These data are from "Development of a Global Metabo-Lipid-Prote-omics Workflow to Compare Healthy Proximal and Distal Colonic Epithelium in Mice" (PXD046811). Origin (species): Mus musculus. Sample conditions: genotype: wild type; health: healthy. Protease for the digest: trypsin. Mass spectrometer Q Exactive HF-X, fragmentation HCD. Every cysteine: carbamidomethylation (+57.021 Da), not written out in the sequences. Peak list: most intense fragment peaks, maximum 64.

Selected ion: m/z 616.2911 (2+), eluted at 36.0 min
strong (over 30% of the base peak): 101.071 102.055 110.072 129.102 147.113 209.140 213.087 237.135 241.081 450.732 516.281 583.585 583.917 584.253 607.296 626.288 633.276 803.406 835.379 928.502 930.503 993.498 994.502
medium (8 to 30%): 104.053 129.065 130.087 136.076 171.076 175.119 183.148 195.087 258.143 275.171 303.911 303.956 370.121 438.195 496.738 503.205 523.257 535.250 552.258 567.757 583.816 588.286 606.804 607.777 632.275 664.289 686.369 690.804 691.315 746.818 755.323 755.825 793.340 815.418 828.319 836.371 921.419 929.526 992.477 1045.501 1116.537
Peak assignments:
ion	m/z
y1 +R	175.12
y9^2+	567.76
p-NH3^2+	607.78
immonium Q	101.07
immonium E	102.06
Best match: PGSQEDWKER (confidence 25%); DALTM(+15.99)SHNAQK (confidence 15%); anything else (confidence 60%)
More than one peptide fits the precursor and some of the fragments.
Neutral mass: 1230.568 Da